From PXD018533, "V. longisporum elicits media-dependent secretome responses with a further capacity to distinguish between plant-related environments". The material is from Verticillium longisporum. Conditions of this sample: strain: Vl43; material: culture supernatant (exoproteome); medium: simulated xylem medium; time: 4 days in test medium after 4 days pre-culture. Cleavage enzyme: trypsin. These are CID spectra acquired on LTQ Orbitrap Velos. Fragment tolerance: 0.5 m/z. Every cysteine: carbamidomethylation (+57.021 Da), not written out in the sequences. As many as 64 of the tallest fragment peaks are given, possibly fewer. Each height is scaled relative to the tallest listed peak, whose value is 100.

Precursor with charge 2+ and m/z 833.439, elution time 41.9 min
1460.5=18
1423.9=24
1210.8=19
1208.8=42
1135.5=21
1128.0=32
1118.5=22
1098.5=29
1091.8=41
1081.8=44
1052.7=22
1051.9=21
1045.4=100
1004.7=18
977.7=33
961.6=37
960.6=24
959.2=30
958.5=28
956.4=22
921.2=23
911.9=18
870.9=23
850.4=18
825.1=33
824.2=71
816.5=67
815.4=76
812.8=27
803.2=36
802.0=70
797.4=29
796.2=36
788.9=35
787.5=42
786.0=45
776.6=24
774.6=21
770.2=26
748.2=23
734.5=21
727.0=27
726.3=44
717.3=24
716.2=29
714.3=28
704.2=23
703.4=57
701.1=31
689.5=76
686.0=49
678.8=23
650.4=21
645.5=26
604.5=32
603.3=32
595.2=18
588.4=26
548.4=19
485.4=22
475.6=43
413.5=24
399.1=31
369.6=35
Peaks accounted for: y4 at 475.6, y5 at 588.4, b5-H2O at 603.3, a6 at 650.4, y6 at 689.5, b9-NH3 at 960.6, b9 at 977.7, y11 at 1208.8, y13 at 1423.9
Hits:
- VE(me)NTYGDAITIQLSK - 0.85
- another sequence or form - 0.15
Formula: C73H120N18O26 | Calculated mass: 1664.8621 Da | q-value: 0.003 | Neutral mass: 1664.863 Da | Stretches of unproven order: V1-E2, N3-T4, Y5-I9, Q12-K15